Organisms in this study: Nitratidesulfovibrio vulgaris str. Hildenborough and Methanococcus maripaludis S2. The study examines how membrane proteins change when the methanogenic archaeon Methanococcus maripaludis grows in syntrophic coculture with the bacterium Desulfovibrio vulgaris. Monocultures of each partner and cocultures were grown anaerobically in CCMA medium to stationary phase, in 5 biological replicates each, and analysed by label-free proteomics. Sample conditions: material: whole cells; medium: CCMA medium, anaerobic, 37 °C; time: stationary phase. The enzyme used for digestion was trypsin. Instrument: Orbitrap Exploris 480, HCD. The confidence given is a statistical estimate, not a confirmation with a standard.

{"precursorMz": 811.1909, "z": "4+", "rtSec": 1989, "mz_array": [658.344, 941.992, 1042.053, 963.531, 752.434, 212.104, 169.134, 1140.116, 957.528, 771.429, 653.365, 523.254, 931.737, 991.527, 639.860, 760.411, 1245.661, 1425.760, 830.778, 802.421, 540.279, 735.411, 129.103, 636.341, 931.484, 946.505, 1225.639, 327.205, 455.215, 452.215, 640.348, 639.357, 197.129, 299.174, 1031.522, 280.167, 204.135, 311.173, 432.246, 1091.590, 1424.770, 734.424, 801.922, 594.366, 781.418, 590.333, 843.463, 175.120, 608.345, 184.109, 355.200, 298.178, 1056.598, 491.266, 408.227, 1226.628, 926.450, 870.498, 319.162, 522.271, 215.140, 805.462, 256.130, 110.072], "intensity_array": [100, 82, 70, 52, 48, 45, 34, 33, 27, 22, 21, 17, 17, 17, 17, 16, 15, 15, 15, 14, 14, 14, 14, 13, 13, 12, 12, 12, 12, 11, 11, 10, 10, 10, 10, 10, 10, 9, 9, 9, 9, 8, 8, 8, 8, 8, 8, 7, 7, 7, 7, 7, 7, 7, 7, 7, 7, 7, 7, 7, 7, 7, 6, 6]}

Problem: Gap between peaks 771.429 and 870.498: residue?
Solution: The gap amounts to 99.069; the matching residue is valine (V) at residue mass 99.068.

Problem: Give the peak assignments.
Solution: 204.135 y2 +GK, 319.162 y3 +D, 432.246 y4 +L, 658.344 y6 +PE, 771.429 y7 +I, 870.498 y8 +V, 957.528 y9 +S, 1056.598 y10 +V, 1424.770 y14, 781.418 y15 2+ +H, 941.992 y18 2+ +PSH, 991.527 y19 2+ +V, 1042.053 y20 2+ +T, 1091.590 y21 2+ +V, 1140.116 y22 2+ +P, 760.411 y22 3+, 1245.661 y24 2+ +PN, 830.778 y24 3+, 256.130 b3 +TGP, 355.200 b4 +V, 540.279 b6 +NA, 653.365 b7 +I, 752.434 b8 +V, 963.531 b10 +PN, 129.103 y1-H2O, 452.215 b5-NH3, 522.271 b6-H2O, 523.254 b6-NH3, 636.341 b7-NH3, 734.424 b8-H2O, 735.411 b8-NH3, 946.505 b10-NH3, 327.205 a4, 169.134 internal-PV-CO, 184.109 internal-PN-CO, 197.129 internal-PV, 212.104 internal-PN, 280.167 internal-PVT-H2O, 298.178 internal-PVT, 299.174 internal-NAI, 311.173 internal-PVN, 408.227 internal-VPNP, 455.215 internal-PELD, 594.366 internal-PVNAIV, 608.345 internal-PNPVTV, 110.072 Imm-H

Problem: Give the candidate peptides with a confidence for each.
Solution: TGPVNAIVPNPVTVPSHHGPDVVSVIPELDGK
Certainty: very strong

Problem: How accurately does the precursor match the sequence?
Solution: Since the calculated m/z is 811.1858, the error works out to +6.2 ppm.